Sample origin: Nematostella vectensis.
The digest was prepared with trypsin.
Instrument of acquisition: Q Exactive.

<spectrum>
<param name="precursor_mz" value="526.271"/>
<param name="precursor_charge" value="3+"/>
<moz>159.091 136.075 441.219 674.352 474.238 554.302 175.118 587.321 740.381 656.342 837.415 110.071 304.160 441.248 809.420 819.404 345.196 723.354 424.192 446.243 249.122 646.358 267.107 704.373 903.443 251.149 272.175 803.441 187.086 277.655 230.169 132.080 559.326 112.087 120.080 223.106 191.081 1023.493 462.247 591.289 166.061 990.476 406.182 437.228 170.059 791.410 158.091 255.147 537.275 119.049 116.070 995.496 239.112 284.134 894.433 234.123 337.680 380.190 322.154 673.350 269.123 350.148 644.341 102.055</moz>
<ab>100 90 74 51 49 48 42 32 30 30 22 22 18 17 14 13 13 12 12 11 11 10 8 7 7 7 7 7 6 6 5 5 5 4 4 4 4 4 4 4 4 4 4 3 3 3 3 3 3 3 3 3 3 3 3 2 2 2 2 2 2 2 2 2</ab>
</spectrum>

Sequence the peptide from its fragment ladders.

Neutral mass 1575.791 Da (precursor m/z 526.271, 3+).

Here is the y series, read from the C-terminus and starting from water plus a proton (19.018):
y1 175.118: +156.100 = R
y2 304.160: +129.042 = E
y3 441.219: +137.059 = H
y4 554.302: +113.083 = L/I
y5 740.381: +186.079 = W
y6 903.443: +163.062 = Y
y7 990.476: +87.033 = S
Remaining mass between the last y ion and MH+: 586.32 = an unassigned stretch

Start at 1.007 (a proton) and follow the b series from the N-terminus:
b1 345.196: +344.189 = D with the terminal +229.16
b2 474.238: +129.042 = E
b3 587.321: +113.083 = L/I
b4 674.352: +87.031 = S
b5 837.415: +163.063 = Y
b6 1023.493: +186.078 = W

Match = (+229.16)-DELSYWIHER, mass (calc.) = 1575.788 Da. Caveat: nothing in these steps tells L from I.

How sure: high, 99%
Annotated peaks:
m/z 175.118: y1
m/z 304.160: y2
m/z 441.219: y3
m/z 554.302: y4
m/z 277.655: y4²⁺
m/z 740.381: y5
m/z 903.443: y6
m/z 990.476: y7
m/z 345.196: b1
m/z 474.238: b2
m/z 587.321: b3
m/z 674.352: b4
m/z 837.415: b5
m/z 1023.493: b6
m/z 158.091: y1-NH3
m/z 424.192: y3-NH3
m/z 537.275: y4-NH3
m/z 723.354: y5-NH3
m/z 656.342: b4-H2O
m/z 819.404: b5-H2O
m/z 446.243: a2
m/z 559.326: a3
m/z 646.358: a4
m/z 809.420: a5
m/z 995.496: a6
m/z 239.112: internal HE-CO
m/z 251.149: internal IH
m/z 267.107: internal HE
m/z 322.154: internal YW-CO
m/z 350.148: internal YW
m/z 380.190: internal IHE
m/z 437.228: internal WIH
m/z 102.055: immonium E
m/z 110.071: immonium H
m/z 112.087: immonium R-NH3
m/z 136.075: immonium Y
m/z 159.091: immonium W
m/z 230.169: intact tag